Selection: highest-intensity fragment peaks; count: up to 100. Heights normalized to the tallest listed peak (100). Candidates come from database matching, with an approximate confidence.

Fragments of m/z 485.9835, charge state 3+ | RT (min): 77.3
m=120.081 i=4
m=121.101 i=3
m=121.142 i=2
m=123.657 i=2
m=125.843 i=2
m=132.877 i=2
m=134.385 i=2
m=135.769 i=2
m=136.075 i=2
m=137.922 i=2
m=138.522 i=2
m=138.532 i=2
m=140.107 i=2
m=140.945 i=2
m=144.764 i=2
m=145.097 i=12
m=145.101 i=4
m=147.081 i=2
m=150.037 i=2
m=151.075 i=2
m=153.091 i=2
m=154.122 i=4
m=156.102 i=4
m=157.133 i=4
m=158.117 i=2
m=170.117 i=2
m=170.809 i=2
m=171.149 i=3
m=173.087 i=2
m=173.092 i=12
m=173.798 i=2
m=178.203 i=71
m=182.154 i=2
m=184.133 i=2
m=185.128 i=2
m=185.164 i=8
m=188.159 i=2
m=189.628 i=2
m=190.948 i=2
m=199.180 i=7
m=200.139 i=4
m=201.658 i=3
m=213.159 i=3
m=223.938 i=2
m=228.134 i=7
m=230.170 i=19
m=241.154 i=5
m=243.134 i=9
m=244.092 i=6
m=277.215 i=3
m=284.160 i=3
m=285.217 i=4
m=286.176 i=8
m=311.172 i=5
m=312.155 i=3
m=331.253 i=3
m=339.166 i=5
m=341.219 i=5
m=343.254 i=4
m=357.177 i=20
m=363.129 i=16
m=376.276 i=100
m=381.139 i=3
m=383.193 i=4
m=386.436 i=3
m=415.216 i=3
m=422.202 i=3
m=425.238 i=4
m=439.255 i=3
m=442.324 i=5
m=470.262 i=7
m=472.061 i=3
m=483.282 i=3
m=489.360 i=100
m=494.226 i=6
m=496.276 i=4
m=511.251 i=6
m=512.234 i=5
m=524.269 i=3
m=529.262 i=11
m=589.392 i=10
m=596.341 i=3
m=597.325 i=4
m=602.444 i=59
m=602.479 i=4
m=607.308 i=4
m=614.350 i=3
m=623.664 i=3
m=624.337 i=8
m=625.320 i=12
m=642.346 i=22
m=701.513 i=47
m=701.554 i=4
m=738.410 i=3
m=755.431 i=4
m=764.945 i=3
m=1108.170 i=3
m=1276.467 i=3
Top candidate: TALENLIVLLK(+229.16)
Certainty: almost certain
Runners-up: n/a
Molecular formula: C65[13C]4H123N14[15N]O18; Monoisotopic mass: 1454.9275 Da; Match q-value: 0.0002; Protein match: E3 ubiquitin-protein ligase HECTD1 (Hectd1, Q69ZR2); Organism: Mus musculus; Precursor neutral mass: 1454.929 Da; Order not shown by the fragments: T1-A2
Matched peaks: 145.097 a2, 157.133 int(AL-CO), 173.092 b2, 185.128 int(AL), 185.164 int(IV-CO), 200.139 int(NL-CO), 213.159 int(IV), 228.134 int(NL), 230.170 cleaved tag, 243.134 int(LE), 244.092 int(EN), 286.176 b3, 339.166 int(LEN-H2O), 341.219 int(NLI), 357.177 int(LEN), 376.276 y1, 415.216 b4, 470.262 int(LENL), 489.360 y2, 511.251 b5-H2O, 512.234 b5-NH3, 529.262 b5, 602.444 y3, 614.350 a6, 624.337 b6-H2O, 625.320 b6-NH3, 642.346 b6, 701.513 y4, 738.410 b7-NH3, 755.431 b7

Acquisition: The sample was obtained from Mus musculus. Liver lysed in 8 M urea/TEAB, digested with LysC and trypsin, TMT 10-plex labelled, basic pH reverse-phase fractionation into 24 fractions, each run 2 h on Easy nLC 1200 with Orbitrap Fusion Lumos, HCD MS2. The sample: run type: fraction series; material: liver; genotype: Hlcs floxed; time: 24 h fasted; tmt mix: eGFP-injected control and iCre-injected Hlcs liver knockout; fraction: 11. Cleavage enzyme: trypsin. Which instrument and fragmentation? Orbitrap Fusion Lumos and HCD.